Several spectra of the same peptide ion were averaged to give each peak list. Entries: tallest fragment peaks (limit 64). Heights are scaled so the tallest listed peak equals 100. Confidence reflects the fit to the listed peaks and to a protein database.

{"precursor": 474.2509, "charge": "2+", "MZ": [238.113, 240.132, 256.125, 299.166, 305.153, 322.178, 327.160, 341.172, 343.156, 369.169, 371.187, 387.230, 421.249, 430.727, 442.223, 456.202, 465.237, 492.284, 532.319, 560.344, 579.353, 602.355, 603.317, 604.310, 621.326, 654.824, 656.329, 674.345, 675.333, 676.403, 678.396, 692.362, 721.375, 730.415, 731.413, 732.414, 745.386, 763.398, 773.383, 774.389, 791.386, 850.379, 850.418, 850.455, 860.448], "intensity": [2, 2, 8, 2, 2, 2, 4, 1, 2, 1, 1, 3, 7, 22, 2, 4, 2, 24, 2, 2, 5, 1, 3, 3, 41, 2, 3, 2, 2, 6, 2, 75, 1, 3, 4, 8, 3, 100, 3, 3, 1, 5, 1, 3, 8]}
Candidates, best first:
  SPAAEAVFR [99%]
Chemical formula: C42H66N12O13; Calculated mass: 946.4872 Da; Backbone bonds with an ion: 7 of 8; Order not fixed by the main ion series: F8-R9
Peak assignments:
- b3-H2O+, 238.113
- PAA internal, 240.132
- b3+, 256.125
- a4+, 299.166
- y2-NH3+, 305.153
- y2+, 322.178
- b4+, 327.160
- AAEA internal, 343.156
- PAAE internal, 369.169
- AEAV internal, 371.187
- y3+, 421.249
- y8++, 430.727
- b5+, 456.202
- precursor-H2O++, 465.237
- y4+, 492.284
- y5-H2O+, 603.317
- y5+, 621.326
- y6-H2O+, 674.345
- y6-NH3+, 675.333
- y6+, 692.362
- y7-H2O+, 745.386
- y7+, 763.398
- y8+, 860.448

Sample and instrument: Taxonomy: Zea mays. Fragmented by CID.